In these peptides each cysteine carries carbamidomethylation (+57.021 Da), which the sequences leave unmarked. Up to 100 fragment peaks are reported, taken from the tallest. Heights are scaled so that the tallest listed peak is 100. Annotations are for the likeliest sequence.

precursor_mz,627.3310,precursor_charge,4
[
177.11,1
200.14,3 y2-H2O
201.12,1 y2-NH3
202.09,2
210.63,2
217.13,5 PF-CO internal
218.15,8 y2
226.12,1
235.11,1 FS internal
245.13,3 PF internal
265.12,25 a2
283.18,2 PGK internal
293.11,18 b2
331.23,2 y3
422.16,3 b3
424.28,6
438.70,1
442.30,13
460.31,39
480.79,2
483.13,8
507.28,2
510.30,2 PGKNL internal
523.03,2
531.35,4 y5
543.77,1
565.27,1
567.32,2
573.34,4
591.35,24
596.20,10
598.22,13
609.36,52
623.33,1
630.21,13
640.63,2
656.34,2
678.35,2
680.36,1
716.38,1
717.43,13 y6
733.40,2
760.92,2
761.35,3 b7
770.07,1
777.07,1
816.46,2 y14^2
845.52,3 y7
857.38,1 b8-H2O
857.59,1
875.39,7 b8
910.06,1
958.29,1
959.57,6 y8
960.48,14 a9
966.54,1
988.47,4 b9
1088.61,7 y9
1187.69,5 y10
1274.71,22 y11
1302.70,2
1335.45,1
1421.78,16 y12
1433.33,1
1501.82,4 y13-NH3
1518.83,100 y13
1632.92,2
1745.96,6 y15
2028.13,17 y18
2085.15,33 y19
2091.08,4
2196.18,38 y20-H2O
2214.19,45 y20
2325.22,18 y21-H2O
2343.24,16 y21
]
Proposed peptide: YEEGPGKNLPFSVENKWSLLAK
Estimated probability: 0.99
Modified residues: none
Monoisotopic mass: 2505.2904 Da
Precursor mass error: +1.8 ppm
Taxon: Homo sapiens
Residues the ladder does not order: P5-K7, S18-L19, A21-K22

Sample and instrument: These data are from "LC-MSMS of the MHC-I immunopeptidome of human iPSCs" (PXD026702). In terms of species, the sample is from Homo sapiens. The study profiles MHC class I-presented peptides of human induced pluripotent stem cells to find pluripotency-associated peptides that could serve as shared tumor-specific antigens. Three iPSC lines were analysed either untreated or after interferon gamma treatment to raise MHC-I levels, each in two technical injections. The workflow contained no protease digestion step. Measured on Q Exactive HF.